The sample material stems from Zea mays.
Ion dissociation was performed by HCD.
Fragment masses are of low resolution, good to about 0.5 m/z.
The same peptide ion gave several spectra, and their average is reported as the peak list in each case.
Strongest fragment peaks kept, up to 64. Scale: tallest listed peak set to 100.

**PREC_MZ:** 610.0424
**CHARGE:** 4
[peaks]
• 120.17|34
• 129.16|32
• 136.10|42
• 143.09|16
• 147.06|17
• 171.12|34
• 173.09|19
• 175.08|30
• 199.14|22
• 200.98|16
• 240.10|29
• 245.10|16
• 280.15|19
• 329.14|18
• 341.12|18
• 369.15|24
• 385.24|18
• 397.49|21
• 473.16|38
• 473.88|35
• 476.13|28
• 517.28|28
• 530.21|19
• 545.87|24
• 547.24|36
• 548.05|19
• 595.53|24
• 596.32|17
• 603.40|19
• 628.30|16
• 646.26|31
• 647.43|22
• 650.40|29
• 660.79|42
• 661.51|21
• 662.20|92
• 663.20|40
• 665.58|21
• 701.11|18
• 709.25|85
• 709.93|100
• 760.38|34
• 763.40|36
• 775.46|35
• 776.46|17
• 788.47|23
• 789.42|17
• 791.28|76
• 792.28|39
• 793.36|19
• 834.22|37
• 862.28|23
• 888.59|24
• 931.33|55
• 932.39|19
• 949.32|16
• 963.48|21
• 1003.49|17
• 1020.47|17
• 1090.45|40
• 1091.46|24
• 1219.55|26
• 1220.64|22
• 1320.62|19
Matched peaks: 175.08 is y(1) +R, 517.28 is y(4) +TLK, 646.26 is y(5) +E, 1003.49 is y(8) +DIE, 1090.45 is y(9) +S, 545.87 is y(9)²⁺, 1219.55 is y(10) +E, 1320.62 is y(11) +T, 660.79 is y(11)²⁺, 709.25 is y(12)²⁺ +P, 473.16 is y(12)³⁺, 788.47 is y(14)²⁺ +SA, 329.14 is b(3) +RGD, 476.13 is b(4) +F, 547.24 is b(5) +A, 662.20 is b(6) +D, 791.28 is b(7) +E, 862.28 is b(8) +A, 949.32 is b(9) +S, 1020.47 is b(10) +A, 628.30 is y(5)-H2O, 530.21 is b(5)-NH3, 931.33 is b(9)-H2O, 129.16 is a(1), 775.46 is y(6) or b(15)²⁺, 888.59 is y(16)²⁺ or y(7), 120.17 is imm. F, 663.20 is b(6)+i, 792.28 is b(7)+i, 932.39 is b(9)-H2O+i, 1091.46 is y(9)+i, 1220.64 is y(10)+i
Likeliest peptide: RGDFADEASAPTESDIEETLKR
Confidence: 0.99
PTMs: none; Formula: C101H161N29O41; Calculated monoisotopic mass: 2436.1405 Da; Explained intensity: 57%; Bonds covered: 15 of 21